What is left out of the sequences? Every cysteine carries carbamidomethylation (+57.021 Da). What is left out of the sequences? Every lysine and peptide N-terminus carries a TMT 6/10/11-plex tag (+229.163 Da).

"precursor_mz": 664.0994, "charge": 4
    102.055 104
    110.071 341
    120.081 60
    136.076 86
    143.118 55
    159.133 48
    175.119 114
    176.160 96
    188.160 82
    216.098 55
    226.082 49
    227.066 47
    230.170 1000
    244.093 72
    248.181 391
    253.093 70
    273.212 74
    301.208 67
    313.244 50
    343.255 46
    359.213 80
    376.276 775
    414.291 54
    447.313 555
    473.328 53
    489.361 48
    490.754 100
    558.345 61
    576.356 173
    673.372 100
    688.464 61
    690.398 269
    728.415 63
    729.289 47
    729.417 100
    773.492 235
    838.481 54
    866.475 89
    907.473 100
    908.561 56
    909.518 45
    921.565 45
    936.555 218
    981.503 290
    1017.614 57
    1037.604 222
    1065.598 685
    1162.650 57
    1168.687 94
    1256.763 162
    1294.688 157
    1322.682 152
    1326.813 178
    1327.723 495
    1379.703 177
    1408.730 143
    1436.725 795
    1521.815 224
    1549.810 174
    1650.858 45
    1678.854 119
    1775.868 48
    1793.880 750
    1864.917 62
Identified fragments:
376.276: y1 +K
447.313: y2 +A
576.356: y3 +E
690.398: y4 +N
359.213: b1 +E
936.555: b4 +GYK
1065.598: b5 +E
1162.650: b6 +P
1322.682: b7 +C
1379.703: b8 +G
1436.725: b9 +G
1549.810: b10 +L
1678.854: b11 +E
1793.880: b12 +D
1864.917: b13 +A
558.345: y3-H2O
673.372: y4-NH3
1775.868: b12-H2O
908.561: a4
1037.604: a5
1294.688: a7
1408.730: a9
1521.815: a10
1650.858: a11
216.098: int NE-CO
226.082: int NE-H2O
244.093: int NE
102.055: imm. E
136.076: imm. Y
230.170: tag ion
Call: EGYKEPCGGLEDAVNEAK, probability 0.99
Molecular formula: C106[13C]12H188N25[15N]3O38S | Matched intensity: 66% | Backbone bonds with an ion: 15 of 17 | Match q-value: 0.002 | Protein match: Collagen alpha-1(VI) chain (COL6A1, P12109) | Residues: 163-180 | Protein's organism: Homo sapiens | Order not shown by the fragments: G2-K4

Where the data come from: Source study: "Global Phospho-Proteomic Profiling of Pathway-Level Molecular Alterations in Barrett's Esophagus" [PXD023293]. Sampled organism(s): Homo sapiens. Experimental condition: material: esophageal biopsy; multiplexed: Barrett's esophagus, paired adjacent normal and non-Barrett's control biopsies. The peptides come from proteins digested with trypsin. These spectra were measured on Q Exactive HF-X. Fragment m/z values are singly charged equivalents where a charge could be assigned, and as recorded otherwise.